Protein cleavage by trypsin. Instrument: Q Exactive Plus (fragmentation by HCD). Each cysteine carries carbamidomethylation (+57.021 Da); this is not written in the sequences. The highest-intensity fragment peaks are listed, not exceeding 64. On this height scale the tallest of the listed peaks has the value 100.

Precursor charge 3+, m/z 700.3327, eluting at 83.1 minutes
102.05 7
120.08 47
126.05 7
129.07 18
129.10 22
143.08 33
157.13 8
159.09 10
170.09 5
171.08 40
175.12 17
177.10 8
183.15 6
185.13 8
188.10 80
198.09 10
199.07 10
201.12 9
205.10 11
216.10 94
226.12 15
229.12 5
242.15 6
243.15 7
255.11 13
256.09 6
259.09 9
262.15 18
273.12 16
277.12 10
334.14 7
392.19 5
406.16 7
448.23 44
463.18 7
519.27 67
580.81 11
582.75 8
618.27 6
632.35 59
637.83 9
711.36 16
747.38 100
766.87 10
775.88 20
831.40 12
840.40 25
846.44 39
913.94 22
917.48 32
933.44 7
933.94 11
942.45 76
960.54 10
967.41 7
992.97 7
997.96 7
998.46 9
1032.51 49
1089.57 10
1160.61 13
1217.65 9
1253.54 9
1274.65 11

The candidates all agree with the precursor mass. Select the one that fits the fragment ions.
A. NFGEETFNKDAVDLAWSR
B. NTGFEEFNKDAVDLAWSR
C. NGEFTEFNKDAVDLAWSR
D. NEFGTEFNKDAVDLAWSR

B, peptide NTGFEEFNKDAVDLAWSR. Counting the matched b and y ions gives 16 for A, 22 for B, 17 for C and 17 for D.

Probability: 99%
Peak labels: imm. E = 102.05, imm. F = 120.08, internal LA-CO = 157.13, imm. W = 159.09, y1 = 175.12, internal GF-CO = 177.10, internal LA = 185.13, a2 = 188.10, b2-H2O = 198.09, b2-NH3 = 199.07, internal DL-CO = 201.12, internal GF = 205.10, b2 = 216.10, internal DL = 229.12, internal NK = 243.15, b3-H2O = 255.11, b3-NH3 = 256.09, internal EE = 259.09, y2 = 262.15, b3 = 273.12, internal FE = 277.12, internal GFE = 334.14, internal FEE = 406.16, y3 = 448.23, internal GFEE = 463.18, y4 = 519.27, y10++ = 580.81, b10-H2O++ = 582.75, b11-H2O++ = 618.27, y5 = 632.35, y11++ = 637.83, y12++ = 711.36, y6 = 747.38, y13-H2O++ = 766.87, y13++ = 775.88, y14-H2O++ = 831.40, y14++ = 840.40, y7 = 846.44, y15++ = 913.94, y8 = 917.48, y16-H2O++ = 933.44, y16-NH3++ = 933.94, y16++ = 942.45, y17++ = 992.97, y9 = 1032.51, y10 = 1160.61, b11 = 1253.54, y11 = 1274.65